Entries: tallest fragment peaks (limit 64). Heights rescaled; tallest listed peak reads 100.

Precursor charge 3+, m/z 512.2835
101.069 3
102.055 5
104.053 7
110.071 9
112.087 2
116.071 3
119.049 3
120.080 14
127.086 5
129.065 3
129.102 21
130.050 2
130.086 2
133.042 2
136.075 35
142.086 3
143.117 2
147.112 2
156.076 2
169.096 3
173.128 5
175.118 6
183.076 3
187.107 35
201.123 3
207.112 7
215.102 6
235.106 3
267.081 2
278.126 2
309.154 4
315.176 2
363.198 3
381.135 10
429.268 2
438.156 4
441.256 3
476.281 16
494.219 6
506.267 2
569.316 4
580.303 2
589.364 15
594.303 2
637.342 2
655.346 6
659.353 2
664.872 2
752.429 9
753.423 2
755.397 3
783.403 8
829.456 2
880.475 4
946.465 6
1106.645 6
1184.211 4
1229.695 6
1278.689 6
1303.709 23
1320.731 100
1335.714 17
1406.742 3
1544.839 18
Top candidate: DVGRVQQYIIRTS
Match confidence: 0.99
Runners-up: none
Elemental formula: C66H111N21O21; Intensity explained: 56%; Cleavages seen: 7 of 12; Measured neutral mass: 1533.829 Da; Order taken from the database: D1-V2, G3-Q6, T12-S13
Marked peaks: {"101.07": "Imm-Q", "112.09": "Imm-R-NH3", "136.08": "Imm-Y", "187.11": "a2", "215.10": "b2", "363.20": "y3", "441.26": "internal GRVQ", "476.28": "y4", "506.27": "p-H2O^3+", "589.36": "y5", "637.34": "b6-H2O", "655.35": "b6", "664.87": "b11^2+", "752.43": "y6", "783.40": "b7", "880.48": "y7", "946.47": "b8", "1303.71": "y11-NH3", "1320.73": "y11"}

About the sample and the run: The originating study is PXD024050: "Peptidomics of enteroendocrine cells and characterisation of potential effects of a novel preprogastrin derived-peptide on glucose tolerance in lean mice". Sample source (organism): Mus musculus. FACS-sorted cells or tissue homogenised in 6 M guanidine HCl, 80% acetonitrile precipitation, HLB µElution SPE, reduction and alkylation; nano-flow LC-MS/MS on Q Exactive Plus, data-dependent acquisition, PEAKS identification. No enzymatic digestion preceded the measurement of these peptides.